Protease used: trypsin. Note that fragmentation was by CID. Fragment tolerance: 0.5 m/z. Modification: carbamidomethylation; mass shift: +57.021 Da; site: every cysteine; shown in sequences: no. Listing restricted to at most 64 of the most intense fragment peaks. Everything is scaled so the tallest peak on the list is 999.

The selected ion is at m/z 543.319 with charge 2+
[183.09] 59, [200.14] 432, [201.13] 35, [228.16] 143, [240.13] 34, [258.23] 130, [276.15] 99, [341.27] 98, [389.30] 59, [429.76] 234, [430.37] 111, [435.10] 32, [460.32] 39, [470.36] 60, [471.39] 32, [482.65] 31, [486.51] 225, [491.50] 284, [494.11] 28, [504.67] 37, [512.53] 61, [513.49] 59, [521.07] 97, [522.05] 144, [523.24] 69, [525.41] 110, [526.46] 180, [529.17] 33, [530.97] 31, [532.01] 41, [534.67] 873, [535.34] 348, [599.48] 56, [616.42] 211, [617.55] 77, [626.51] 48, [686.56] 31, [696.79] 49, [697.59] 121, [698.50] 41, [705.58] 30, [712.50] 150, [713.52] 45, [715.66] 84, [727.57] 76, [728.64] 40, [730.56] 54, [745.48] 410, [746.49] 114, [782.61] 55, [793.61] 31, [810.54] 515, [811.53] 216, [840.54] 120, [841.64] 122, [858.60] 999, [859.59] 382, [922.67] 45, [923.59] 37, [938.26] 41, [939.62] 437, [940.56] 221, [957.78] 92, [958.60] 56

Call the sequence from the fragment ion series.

A precursor at m/z 543.319 with charge 2+ means a neutral mass of 1084.623 Da.

y series (read from the C-terminus; start 19.018, water plus a proton):
y2 276.15: +257.13 = possibly A + W, or C(+57.02) + P, or E + K/Q, or R + T (order not shown)
y3 389.30: +113.15 = L/I
y4 460.32: +71.02 = A
y5 616.42: +156.10 = R
y6 745.48: +129.06 = E
y7 858.60: +113.12 = L/I
Delta mass, final y ion to intact peptide (MH+): 227.03 = possibly A + R, or K/Q + V, or L/I + N (order not shown)

b ladder, read from the N-terminal end, beginning with a proton (1.007):
b2 228.16: +227.15 = possibly A + R, or K/Q + V, or L/I + N (order not shown)
b3 341.27: +113.11 = L/I
b4 470.36: +129.09 = E
b5 626.51: +156.15 = R
b6 697.59: +71.08 = A
b7 810.54: +112.95 = L/I
b8 939.62: +129.08 = E
From the last b ion up to MH+ less water: 128.00 = K/Q

That gives [gap 227.15]LERALE(K/Q); these steps do not settle the rest. Read L as L or I.

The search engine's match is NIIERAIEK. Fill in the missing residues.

227.15 = NI (calculated 227.127)
Calculated mass 1084.624 Da; observed 1084.623 Da.

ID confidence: 0.99
Ions assigned:
mz,ion
858.60,y7
534.67,p-H2O^2
810.54,b7
939.62,b8
200.14,a2
745.48,y6
859.59,y7+i
429.76,y7^2
486.51,y8^2
940.56,b8+i
811.53,b7+i
616.42,y5
228.16,b2
258.23,y2-H2O
697.59,b6
840.54,y7-H2O
746.49,y6+i
276.15,y2
341.27,b3
617.55,y5+i
470.36,b4
389.30,y3
599.48,y5-NH3
626.51,b5
698.50,b6+i
460.32,y4